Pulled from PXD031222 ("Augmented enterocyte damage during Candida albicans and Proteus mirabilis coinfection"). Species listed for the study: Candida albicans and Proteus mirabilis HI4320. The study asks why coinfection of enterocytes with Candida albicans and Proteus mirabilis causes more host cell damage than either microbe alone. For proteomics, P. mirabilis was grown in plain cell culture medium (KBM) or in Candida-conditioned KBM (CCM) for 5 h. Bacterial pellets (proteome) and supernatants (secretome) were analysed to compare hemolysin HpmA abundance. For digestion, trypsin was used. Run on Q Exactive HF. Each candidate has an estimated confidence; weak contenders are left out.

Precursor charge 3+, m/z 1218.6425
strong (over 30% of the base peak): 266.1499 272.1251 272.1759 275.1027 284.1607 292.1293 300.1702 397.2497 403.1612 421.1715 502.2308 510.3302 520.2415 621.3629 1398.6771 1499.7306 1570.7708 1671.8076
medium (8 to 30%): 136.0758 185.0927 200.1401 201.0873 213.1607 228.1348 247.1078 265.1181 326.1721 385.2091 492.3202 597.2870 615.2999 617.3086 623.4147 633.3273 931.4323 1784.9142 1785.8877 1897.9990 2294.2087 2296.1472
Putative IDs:
1) EYQVIETLAEAIPSVLLLTATPEQLGQESHFAR (prob. 90%)
PTMs: none | Molecular formula: C164H261N41O53 | Precursor mass error: +1.9 ppm | Explained intensity: 74% | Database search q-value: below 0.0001 | Source protein: RNA polymerase-associated protein RapA (rapA, B4F2H6) | Organism: Proteus mirabilis | Measured neutral mass: 3652.906 Da | Residues the ladder does not order: E1-Q3, E6-I12, P13-L16, P22-L25, G26-E28, S29-R33
Fragment matches: 136.08 -> imm. Y | 185.09 -> PS internal | 200.14 -> QV-CO internal | 201.09 -> AE internal | 213.16 -> VI internal | 228.13 -> QV internal | 265.12 -> a2 | 266.15 -> PSV-H2O internal | 272.13 -> AEA internal | 275.10 -> b2-H2O | 284.16 -> PSV internal | 292.13 -> YQ internal | 385.21 -> LAEA internal | 403.16 -> b3-H2O | 421.17 -> b3 | 502.23 -> b4-H2O | 510.33 -> PSVLL internal | 520.24 -> b4 | 617.31 -> y5 | 623.41 -> PSVLLL internal | 633.33 -> b5 | 931.43 -> y8 | 1398.68 -> y12 | 1499.73 -> y13 | 1570.77 -> y14 | 1671.81 -> y15 | 1784.91 -> y16 | 1898.00 -> y17 | 2294.21 -> y21